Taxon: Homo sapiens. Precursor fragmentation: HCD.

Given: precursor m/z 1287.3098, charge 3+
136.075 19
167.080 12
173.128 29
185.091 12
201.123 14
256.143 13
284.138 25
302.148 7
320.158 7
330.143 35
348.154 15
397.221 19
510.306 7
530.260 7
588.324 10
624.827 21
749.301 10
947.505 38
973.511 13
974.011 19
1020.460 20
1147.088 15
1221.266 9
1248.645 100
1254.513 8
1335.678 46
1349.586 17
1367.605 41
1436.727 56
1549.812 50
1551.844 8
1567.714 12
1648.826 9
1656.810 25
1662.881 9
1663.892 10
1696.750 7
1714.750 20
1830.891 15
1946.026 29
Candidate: TVPSYPGNTYTDTGLPSYPWILTSPGFPYVYHIR
Confidence in the match: good
Theoretical neutral mass: 3858.8934 Da
Species: Homo sapiens
Precursor neutral mass: 3858.908 Da
Order not shown by the fragments: T1-V2, P3-Y5, P6-L15, P16-Y18, P19-W20, P25-F27, P28-V30, Y31-R34
Interpreted peaks: y10 at 1248.645, y12 at 1436.727, y13 at 1549.812, y11 at 1335.678, y7 at 947.505, internal PSY-H2O at 330.143, y16 at 1946.026, a2 at 173.128, y29++ at 1656.810, internal PW at 284.138, y10++ at 624.827, y16++ isotope at 974.011, imm(Y) at 136.075, internal PWI at 397.221, internal PSY at 348.154, y19++ at 1147.088, b2 at 201.123, internal PW-CO at 256.143, y16++ at 973.511, internal PS at 185.091, b15 at 1567.714, internal PS-H2O at 167.080, y14 isotope at 1663.892, y4 at 588.324, y14 at 1662.881, internal PGF at 302.148, internal PWIL at 510.306, b5-H2O at 530.260